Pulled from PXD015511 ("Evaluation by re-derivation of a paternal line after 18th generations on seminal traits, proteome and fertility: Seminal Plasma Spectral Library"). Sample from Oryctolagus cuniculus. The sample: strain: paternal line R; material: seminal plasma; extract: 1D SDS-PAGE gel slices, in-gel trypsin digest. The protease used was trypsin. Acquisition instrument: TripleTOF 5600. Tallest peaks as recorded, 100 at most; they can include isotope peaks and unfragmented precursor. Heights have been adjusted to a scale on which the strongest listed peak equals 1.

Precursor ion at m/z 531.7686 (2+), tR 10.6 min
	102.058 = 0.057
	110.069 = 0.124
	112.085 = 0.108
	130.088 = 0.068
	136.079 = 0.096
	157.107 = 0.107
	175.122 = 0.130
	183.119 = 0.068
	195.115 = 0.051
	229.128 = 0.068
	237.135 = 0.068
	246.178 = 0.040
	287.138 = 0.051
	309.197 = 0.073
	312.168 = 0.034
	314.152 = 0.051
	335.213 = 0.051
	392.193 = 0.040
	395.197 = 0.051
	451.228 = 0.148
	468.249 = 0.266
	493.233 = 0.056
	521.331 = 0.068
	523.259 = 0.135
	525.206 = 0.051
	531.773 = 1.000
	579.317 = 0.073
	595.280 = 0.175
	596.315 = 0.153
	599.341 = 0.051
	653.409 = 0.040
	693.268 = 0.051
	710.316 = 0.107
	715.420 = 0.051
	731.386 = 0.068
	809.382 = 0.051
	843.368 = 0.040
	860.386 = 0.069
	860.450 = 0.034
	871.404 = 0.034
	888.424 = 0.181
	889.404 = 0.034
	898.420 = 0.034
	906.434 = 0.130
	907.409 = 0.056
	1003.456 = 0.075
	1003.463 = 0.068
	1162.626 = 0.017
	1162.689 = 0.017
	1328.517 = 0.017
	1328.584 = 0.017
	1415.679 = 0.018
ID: RPVDQYER, probability 99%
PTMs: none
Precursor mass error: -2.6 ppm
Bonds covered: 6 of 7
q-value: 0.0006
Protein match: Lactotransferrin (LTF, G1TFW8)
Species: Oryctolagus cuniculus
Neutral mass: 1061.523 Da
Explained peaks:
y1: 175.122
y4: 595.280
y5: 710.316
y6: 809.382
y7: 906.434
b4: 468.249
b5: 596.315
b7: 888.424
y1-H2O: 157.107
y2-NH3: 287.138
y7-NH3: 889.404
b2-NH3: 237.135
b3-H2O: 335.213
b4-NH3: 451.228
b7-NH3: 871.404
prec-NH3++: 523.259
prec++: 531.773
Imm-Y: 136.079